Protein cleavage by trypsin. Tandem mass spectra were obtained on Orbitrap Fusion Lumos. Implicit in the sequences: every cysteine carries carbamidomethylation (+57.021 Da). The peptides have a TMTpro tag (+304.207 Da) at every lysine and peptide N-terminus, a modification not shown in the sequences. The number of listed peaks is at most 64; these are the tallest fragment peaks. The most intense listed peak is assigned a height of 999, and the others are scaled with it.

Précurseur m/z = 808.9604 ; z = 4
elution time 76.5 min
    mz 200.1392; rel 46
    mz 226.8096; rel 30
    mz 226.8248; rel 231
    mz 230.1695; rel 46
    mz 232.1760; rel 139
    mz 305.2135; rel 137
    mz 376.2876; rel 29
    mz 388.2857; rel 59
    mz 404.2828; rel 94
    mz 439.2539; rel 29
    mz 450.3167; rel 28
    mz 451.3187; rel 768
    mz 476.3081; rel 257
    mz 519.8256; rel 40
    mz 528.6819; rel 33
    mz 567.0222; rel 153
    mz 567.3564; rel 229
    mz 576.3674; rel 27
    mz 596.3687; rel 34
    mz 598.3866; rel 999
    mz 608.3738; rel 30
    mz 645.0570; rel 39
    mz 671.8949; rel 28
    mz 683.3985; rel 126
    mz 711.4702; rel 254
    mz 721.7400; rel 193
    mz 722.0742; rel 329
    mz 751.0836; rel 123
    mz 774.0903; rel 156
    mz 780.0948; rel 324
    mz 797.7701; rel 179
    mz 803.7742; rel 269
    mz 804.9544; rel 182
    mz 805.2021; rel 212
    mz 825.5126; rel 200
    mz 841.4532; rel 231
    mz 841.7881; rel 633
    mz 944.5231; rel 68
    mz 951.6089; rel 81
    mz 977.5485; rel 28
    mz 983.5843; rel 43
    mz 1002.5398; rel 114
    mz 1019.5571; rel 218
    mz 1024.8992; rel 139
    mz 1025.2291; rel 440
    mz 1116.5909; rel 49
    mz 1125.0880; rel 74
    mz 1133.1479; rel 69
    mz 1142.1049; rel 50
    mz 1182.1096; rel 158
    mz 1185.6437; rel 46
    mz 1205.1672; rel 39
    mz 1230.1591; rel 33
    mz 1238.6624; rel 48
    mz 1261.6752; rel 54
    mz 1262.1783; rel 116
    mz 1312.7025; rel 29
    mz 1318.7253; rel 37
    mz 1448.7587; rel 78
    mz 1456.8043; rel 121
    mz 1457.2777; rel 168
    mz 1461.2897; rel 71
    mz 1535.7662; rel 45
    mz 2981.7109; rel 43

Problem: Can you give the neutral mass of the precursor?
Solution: Take the m/z, subtract 1.00728, multiply what remains by 4, and you get 3231.812 Da.

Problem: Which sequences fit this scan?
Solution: VKDSLKDSFDDSSANLFK (almost certain, 99%)

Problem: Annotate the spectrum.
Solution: 305.2135 is intact tag; 376.2876 is a1; 404.2828 is b1; 451.3187 is y1; 476.3081 is b3²⁺; 519.8256 is b4²⁺; 528.6819 is b6³⁺; 567.0222 is b7³⁺; 567.3564 is b5-H2O²⁺; 576.3674 is b5²⁺; 598.3866 is y2; 645.0570 is b9³⁺; 683.3985 is b10³⁺; 711.4702 is y3; 721.7400 is b11³⁺; 722.0742 is b11³⁺ isotope; 825.5126 is y4; 841.4532 is b15³⁺; 841.7881 is b15³⁺ isotope; 951.6089 is b3; 983.5843 is y6; 1185.6437 is y8; 1261.6752 is b15²⁺; 1262.1783 is b15²⁺ isotope

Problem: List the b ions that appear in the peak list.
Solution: b1, b3, b4, b5, b6, b7, b9, b10, b11 and b15.

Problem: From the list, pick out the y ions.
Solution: y1, y2, y3, y4, y6 and y8.

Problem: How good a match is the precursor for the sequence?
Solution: Since the calculated m/z is 808.9606, the error works out to -0.3 ppm.